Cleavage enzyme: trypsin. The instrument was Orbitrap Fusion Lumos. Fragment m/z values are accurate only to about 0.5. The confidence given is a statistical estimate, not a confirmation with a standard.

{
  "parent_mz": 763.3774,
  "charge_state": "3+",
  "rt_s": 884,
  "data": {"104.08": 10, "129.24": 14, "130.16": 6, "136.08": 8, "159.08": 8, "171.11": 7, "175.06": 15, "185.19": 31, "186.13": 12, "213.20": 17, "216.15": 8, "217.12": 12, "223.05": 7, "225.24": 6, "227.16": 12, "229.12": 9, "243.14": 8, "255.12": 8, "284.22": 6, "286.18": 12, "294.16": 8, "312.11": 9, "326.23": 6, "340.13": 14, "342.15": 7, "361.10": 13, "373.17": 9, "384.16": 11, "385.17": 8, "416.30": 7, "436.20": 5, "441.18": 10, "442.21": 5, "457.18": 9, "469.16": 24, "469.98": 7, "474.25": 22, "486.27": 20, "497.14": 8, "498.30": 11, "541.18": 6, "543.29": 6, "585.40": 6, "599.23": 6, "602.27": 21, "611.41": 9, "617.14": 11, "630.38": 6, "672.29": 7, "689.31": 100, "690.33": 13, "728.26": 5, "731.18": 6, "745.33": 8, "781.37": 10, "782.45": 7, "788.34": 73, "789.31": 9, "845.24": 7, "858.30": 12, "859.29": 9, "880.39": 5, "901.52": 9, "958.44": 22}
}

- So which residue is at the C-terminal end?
  Arginine, symbol R.

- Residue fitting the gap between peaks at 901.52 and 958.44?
  The two peaks differ by 56.92; this matches glycine (G), residue mass 57.02.

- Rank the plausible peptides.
  GKWNPDC[+57.0215]LMIDGLVSQLGER [0.99]

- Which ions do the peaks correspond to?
  104.08 [imm(M)]; 159.08 [imm(W)]; 175.06 [y1+]; 286.18 [y2-H2O+]; 361.10 [y3+]; 457.18 [y4-NH3+]; 469.16 [b4-NH3+]; 469.98 [b4-NH3+ iso1]; 474.25 [y4+]; 486.27 [b4+ or b8++]; 599.23 [b10-H2O++]; 602.27 [y5+]; 672.29 [y6-NH3+]; 689.31 [y6+]; 690.33 [y6+ iso1]; 788.34 [y7+]; 789.31 [y7+ iso1]; 858.30 [b7+]; 901.52 [y8+]; 958.44 [y9+]